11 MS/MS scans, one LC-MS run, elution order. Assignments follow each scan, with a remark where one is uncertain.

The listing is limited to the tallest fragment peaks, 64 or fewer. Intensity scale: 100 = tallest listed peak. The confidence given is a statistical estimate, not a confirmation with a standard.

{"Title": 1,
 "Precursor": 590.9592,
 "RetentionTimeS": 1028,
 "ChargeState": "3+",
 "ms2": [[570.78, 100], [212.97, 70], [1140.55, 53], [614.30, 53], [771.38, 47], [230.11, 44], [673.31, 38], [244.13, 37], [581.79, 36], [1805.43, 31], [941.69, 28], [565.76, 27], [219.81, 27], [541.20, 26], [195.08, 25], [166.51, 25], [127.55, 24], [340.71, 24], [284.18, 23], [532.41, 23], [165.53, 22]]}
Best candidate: TQGSGLSPN[Deamidated]GAGEGQGPKK 50%; or something else 50%
Interpreted peaks:
570.78  y12 2+
1140.55  y12
614.30  y13 2+
771.38  y17 2+
230.11  b2

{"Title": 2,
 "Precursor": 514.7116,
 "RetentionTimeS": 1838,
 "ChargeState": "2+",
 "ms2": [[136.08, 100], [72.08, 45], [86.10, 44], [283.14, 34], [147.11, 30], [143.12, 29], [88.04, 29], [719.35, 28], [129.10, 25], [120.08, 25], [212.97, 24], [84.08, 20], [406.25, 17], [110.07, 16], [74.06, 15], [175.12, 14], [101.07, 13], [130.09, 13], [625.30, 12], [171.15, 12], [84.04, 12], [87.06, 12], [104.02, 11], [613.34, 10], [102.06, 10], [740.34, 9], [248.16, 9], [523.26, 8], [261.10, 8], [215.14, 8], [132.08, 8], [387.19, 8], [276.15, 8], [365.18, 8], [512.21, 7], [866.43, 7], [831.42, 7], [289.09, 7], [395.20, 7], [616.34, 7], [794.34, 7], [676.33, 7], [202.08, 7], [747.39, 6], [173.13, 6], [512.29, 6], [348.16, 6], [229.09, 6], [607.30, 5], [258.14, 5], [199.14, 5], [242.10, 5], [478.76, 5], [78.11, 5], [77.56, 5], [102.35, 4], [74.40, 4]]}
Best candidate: NC[Propionamide]DLM[Oxidation]W[Dioxidation]K 75%; or something else 25%
Interpreted peaks:
86.10  immonium L/I
147.11  y1
88.04  immonium D
129.10  y1-H2O
84.08  immonium K-NH3
130.09  y1-NH3
625.30  y4
87.06  a1
261.10  a2
365.18  y2
512.21  y3
289.09  b2
348.16  y2-NH3

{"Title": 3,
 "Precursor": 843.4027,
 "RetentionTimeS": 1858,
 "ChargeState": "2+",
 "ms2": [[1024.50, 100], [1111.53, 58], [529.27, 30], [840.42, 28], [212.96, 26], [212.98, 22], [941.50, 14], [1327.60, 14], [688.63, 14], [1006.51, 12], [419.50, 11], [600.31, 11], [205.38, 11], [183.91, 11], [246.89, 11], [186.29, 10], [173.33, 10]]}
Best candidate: LSASSESPSPE[Methyl]APAADR 40%; or something else 60%
Interpreted peaks:
1024.50  y10
1111.53  y11
529.27  y5
840.42  y8
1327.60  y13
1006.51  y10-H2O
600.31  y6

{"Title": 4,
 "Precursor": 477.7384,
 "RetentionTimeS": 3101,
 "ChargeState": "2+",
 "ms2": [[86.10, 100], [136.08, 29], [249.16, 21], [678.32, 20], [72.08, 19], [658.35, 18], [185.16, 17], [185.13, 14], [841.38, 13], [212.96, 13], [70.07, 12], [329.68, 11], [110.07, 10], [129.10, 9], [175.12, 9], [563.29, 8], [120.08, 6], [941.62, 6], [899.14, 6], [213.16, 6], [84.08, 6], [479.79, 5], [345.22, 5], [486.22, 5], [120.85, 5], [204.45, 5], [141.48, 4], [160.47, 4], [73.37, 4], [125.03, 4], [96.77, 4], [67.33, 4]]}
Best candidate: LYDW[Dioxidation]GLR 90%
Source protein: MICOS complex subunit MIC26 (APOO, Q148H0)
Organism: Bos taurus
Stretches of unproven order: G5-L6
Interpreted peaks:
86.10  immonium L/I
136.08  immonium Y
249.16  a2
678.32  y5
841.38  y6
175.12  y1
563.29  y4
345.22  y3

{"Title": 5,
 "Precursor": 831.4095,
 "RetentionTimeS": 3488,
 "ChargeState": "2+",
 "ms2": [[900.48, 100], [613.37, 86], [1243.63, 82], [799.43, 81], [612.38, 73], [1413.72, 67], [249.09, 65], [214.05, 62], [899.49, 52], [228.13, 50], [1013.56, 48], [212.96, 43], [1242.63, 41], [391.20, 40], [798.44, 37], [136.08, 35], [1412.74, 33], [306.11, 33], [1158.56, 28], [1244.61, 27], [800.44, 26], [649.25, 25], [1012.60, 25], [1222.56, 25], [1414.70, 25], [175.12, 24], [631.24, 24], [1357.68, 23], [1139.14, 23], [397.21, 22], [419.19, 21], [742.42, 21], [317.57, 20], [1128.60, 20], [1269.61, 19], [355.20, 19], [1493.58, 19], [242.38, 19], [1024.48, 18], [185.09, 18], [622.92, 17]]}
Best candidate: TM[Oxidation]GIDDLTGEPLVQ[Deamidated]R 90%
Source protein: GTP:AMP phosphotransferase AK3, mitochondrial (AK3, P08760)
Organism: Bos taurus
Stretches of unproven order: T1-M2, P11-Q14
Interpreted peaks:
900.48  y8
613.37  y5
1243.63  y11
799.43  y7
1413.72  y13
249.09  b2
1013.56  y9
391.20  a4
306.11  b3
649.25  b6
175.12  y1
631.24  b6-H2O
397.21  int GEPL
419.19  b4
742.42  y6
1128.60  y10
355.20  b4-CH4SO
185.09  b2-CH4SO

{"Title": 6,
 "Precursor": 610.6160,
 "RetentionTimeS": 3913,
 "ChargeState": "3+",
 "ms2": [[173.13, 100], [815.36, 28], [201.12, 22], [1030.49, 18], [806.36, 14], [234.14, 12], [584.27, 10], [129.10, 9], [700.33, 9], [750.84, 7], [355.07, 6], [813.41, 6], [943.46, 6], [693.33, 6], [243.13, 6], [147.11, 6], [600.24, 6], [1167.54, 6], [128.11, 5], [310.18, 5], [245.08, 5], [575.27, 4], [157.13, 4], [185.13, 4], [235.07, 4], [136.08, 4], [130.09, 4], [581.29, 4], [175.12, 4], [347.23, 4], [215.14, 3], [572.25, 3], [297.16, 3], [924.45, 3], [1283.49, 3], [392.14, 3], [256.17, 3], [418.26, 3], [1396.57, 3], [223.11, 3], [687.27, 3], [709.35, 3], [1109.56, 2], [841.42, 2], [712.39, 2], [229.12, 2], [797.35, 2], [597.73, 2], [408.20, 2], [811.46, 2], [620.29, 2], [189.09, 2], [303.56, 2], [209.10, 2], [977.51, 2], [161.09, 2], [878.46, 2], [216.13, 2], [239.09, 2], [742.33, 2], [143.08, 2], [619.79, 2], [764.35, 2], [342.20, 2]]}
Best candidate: SIEDFAHSSFQM[Dioxidation]ALSK 90%
Source protein: Isocitrate dehydrogenase [NADP] cytoplasmic (IDH1, Q9XSG3)
Organism: Bos taurus
Stretches of unproven order: S1-I2, S9-F10
Interpreted peaks:
173.13  a2
815.36  y14 2+
201.12  b2
1030.49  y9
806.36  y14-H2O 2+
234.14  y2
584.27  y10 2+
129.10  y1-H2O
750.84  y13 2+
943.46  y8
693.33  y12 2+
243.13  int IE
147.11  y1
1167.54  y10
245.08  int ED
575.27  y10-H2O 2+
157.13  int AL-CO
185.13  int AL
235.07  int M[Dioxidation]A
130.09  y1-NH3
581.29  y5
347.23  y3
215.14  int IE-CO
392.14  int EDF
418.26  y4
709.35  y6
620.29  y11 2+ isotope
209.10  int AH
216.13  y2-H2O
742.33  y13-NH3 2+
619.79  y11 2+

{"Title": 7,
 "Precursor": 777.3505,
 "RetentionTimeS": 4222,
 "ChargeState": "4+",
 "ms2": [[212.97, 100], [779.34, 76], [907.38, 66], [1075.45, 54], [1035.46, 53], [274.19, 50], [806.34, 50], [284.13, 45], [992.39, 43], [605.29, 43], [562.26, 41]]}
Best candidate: YDGSTIVPGEQGAEYQDFIQQC[Propionamide]TDDVR via the M+1 peak 60%; or something else 40%
Interpreted peaks:
779.34  y6
1035.46  y8
274.19  y2
284.13  int PGE
605.29  y5

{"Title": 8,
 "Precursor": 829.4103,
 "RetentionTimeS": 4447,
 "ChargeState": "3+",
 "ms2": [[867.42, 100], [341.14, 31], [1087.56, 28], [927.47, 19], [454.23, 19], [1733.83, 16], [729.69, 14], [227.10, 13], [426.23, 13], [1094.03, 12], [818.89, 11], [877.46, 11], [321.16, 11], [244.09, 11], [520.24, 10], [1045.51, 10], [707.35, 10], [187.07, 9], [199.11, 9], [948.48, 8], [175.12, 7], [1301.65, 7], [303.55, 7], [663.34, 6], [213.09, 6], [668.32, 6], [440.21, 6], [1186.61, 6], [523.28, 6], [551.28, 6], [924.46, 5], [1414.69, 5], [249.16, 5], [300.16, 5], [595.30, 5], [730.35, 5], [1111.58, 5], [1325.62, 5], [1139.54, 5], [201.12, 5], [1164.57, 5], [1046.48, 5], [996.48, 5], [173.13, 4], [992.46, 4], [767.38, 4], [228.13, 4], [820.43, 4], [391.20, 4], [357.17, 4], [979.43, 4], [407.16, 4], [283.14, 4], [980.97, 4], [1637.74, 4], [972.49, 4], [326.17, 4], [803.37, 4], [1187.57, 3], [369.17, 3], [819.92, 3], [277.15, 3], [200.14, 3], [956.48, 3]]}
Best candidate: DAIPENLPPLTADFAE[Methyl]DKDVC[Propionamide]K 75%; or DAIPENLPPLTADFAED[Methyl]KDVC[Propionamide]K 10%; or something else 15%
Source protein: Albumin (ALB, P02769)
Organism: Bos taurus
Interpreted peaks (top candidate):
867.42  y15 2+
341.14  int PEN
454.23  int IPEN
1733.83  y15
729.69  y19 3+
1094.03  y19 2+
818.89  y14 2+
321.16  y2
1045.51  y18 2+
187.07  b2
663.34  y5
551.28  int PENLP
300.16  b3
595.30  int PPLTAD
1325.62  y11
1139.54  y9
992.46  y8
357.17  int ENL
980.97  y17 2+
972.49  y17-NH3 2+

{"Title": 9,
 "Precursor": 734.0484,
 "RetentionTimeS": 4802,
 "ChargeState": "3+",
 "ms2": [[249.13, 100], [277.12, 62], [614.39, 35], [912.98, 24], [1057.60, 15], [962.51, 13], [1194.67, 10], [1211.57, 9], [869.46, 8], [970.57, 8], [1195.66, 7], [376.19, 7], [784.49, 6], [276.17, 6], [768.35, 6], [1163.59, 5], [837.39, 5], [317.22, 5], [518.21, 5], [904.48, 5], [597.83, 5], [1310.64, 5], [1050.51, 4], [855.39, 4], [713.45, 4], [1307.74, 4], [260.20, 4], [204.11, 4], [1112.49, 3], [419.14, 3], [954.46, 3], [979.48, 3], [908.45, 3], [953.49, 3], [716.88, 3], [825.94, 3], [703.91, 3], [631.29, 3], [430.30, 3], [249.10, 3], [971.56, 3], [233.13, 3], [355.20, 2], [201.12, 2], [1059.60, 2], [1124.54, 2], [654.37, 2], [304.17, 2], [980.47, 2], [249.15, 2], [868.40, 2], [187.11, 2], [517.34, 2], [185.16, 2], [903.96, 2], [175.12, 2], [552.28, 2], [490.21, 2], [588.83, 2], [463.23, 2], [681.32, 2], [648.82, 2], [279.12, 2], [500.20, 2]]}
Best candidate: M[Dioxidation]LVSSEDVLHSWAVPSLGLK 85%; or something else 15%
Stretches of unproven order: M1-L2, E6-D7, L19-K20
Interpreted peaks:
249.13  a2
277.12  b2
614.39  y6
912.98  y17 2+
1057.60  y10
962.51  y18 2+
1194.67  y11
869.46  y16 2+
970.57  y9
376.19  b3
784.49  y8
317.22  y3
904.48  y17-NH3 2+
597.83  y11 2+
713.45  y7
1307.74  y12
260.20  y2
419.14  int SSED
825.94  y15 2+
703.91  y13 2+
430.30  y4
355.20  int AVPS
201.12  int SL
654.37  y12 2+
187.11  int VS
517.34  y5
903.96  y17-H2O 2+
588.83  y11-H2O 2+
463.23  b4

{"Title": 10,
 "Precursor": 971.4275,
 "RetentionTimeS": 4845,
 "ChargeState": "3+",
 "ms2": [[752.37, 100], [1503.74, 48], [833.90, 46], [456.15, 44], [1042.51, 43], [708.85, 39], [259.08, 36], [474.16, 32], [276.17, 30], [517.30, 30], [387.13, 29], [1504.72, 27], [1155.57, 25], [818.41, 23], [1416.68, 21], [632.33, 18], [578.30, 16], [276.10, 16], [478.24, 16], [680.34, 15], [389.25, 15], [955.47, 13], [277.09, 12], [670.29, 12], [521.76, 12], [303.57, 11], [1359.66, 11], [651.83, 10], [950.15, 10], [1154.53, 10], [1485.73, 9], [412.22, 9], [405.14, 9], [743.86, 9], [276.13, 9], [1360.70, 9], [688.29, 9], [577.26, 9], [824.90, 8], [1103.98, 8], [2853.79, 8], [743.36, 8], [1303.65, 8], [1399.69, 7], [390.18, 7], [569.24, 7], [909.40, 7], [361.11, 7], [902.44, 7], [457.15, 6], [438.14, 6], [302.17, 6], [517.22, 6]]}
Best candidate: EM[Oxidation]QSLTFQNC[Trioxidation]YSGGFLSHWDQLTR 90%
Stretches of unproven order: E1-M2, S4-L5, F7-N9, T23-R24
Interpreted peaks:
752.37  y13 2+
1503.74  y13
833.90  y14 2+
1042.51  y8
708.85  y12 2+
259.08  b2-H2O
474.16  b4-H2O
276.17  y2
517.30  y4
387.13  b3-H2O
1155.57  y9
818.41  y6
1416.68  y12
632.33  y5
578.30  y9 2+
276.10  int M[Oxidation]Q
478.24  y7 2+
680.34  y11 2+
389.25  y3
955.47  y7
277.09  b2
521.76  y8 2+
1359.66  y11
651.83  y10 2+
1154.53  y19 2+
1485.73  y13-H2O
405.14  b3
743.86  y13-NH3 2+
276.13  int FQ
688.29  b6-H2O
824.90  y14-H2O 2+
1103.98  y18 2+
743.36  y13-H2O 2+
1399.69  y12-NH3
390.18  int FQN
909.40  y15 2+

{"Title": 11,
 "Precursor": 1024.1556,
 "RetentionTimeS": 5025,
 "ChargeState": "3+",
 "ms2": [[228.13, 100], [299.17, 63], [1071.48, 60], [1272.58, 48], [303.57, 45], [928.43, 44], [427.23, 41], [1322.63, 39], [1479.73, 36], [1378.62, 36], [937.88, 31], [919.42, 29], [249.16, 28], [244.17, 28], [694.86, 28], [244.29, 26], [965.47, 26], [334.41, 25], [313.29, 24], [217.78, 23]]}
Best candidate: NLAQVSM[Oxidation]N[Deamidated]LLDFEVTGLHTVYEETC[Propionamide]R 35%; or NLAQVSM[Oxidation]NLLDFEVTGLHTVYEETC[Propionamide]R via the M+1 peak 25%; or something else 40%
Interpreted peaks (top candidate):
228.13  b2
299.17  b3
1071.48  y8
427.23  b4
1322.63  y22 2+
919.42  y15-NH3 2+

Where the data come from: Biological source: Bos taurus. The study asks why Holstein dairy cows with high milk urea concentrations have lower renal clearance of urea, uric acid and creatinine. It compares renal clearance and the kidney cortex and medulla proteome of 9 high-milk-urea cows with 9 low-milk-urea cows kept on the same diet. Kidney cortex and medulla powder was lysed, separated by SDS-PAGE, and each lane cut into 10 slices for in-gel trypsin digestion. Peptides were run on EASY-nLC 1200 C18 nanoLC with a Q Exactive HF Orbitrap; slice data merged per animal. The protein sample was treated with trypsin for digestion. The measurements were made on Q Exactive HF.